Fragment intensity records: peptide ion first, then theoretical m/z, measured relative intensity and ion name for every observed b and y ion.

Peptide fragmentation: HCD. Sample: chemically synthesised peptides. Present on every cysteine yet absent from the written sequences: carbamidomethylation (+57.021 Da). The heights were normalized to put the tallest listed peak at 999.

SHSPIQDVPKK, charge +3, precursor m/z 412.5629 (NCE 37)
147.113 196 y1
186.634 29 y3²⁺
225.098 824 b2
261.637 10 b5²⁺
275.208 241 y2
312.130 700 b3
372.261 999 y3
409.183 169 b4
471.329 150 y4
522.267 186 b5
586.356 93 y5
714.414 63 y6
765.353 50 b7
827.499 15 y7

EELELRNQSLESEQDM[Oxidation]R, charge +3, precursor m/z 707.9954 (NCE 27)
175.119 58 y1
259.092 434 b2
283.124 37 y4²⁺
322.154 290 y2
347.645 18 y5²⁺
372.177 92 b3
391.161 127 y6²⁺
437.181 177 y3
442.727 18 b7²⁺
455.682 59 y7²⁺
506.757 57 b8²⁺
512.224 48 y8²⁺
550.273 146 b9²⁺
555.740 13 y9²⁺
565.240 397 y4
606.815 52 b10²⁺
614.303 17 b5
671.336 95 b11²⁺
694.282 310 y5
714.852 23 b12²⁺
754.842 270 y12²⁺
770.404 80 b6
779.373 109 b13²⁺
781.315 999 y6
811.384 420 y13²⁺
875.905 476 y14²⁺
884.447 53 b7
910.357 917 y7
932.447 703 y15²⁺
996.968 42 y16²⁺
1012.506 64 b8
1023.441 231 y8
1099.538 138 b9
1110.473 124 y9
1212.622 85 b10
1341.664 53 b11

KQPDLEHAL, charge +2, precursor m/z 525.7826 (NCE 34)
132.102 83 y1
203.139 113 y2
257.161 351 b2
340.198 616 y3
354.214 4 b3
397.706 84 y7²⁺
424.717 442 b7²⁺
460.235 123 b8²⁺
461.735 4 y8²⁺
469.241 219 y4
582.325 155 y5
697.352 76 y6
711.367 199 b6
794.404 999 y7
848.426 30 b7
922.463 14 y8